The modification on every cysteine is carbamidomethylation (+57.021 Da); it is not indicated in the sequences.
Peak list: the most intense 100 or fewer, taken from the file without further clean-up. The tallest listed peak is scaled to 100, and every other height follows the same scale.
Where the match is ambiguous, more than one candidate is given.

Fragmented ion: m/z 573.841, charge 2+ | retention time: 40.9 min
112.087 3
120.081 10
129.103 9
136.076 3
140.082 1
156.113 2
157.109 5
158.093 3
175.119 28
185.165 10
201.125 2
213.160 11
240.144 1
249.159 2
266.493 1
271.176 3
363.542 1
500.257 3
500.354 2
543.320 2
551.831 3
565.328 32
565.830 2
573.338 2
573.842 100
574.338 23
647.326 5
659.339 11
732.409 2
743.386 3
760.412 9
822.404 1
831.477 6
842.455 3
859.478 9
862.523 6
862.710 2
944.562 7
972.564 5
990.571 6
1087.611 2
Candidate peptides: {"RQNTFLVLR": 0.99}
Elemental formula: C51H87N17O13 | Monoisotopic mass: 1145.6669 Da | Matched intensity: 85% | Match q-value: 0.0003 | Protein match: Aspartate--tRNA ligase, mitochondrial (DARS2, Q6PI48) | Observed mass: 1145.667 Da
Peak annotations: 112.087 immonium R-NH3 | 120.081 immonium F | 157.109 y1-H2O | 158.093 y1-NH3 | 175.119 y1 | 185.165 internal LV-CO | 213.160 internal LV | 271.176 y2-NH3 | 500.257 b4 | 500.354 y4 | 565.328 parent-NH3++ | 565.830 parent-NH3++ isotope | 573.842 parent++ | 574.338 parent++ isotope | 647.326 b5 | 743.386 b6-NH3 | 760.412 b6 | 842.455 b7-NH3 | 859.478 b7 | 862.523 y7 | 944.562 a8 | 972.564 b8 | 990.571 y8

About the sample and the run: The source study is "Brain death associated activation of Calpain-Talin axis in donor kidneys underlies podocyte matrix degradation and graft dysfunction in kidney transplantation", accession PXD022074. Source species: Homo sapiens. Experimental condition: run type: fraction series; material: kidney cortex biopsy, pooled; fraction: gel slice 10. The digest was prepared with trypsin. For these measurements the instrument was Q Exactive HF.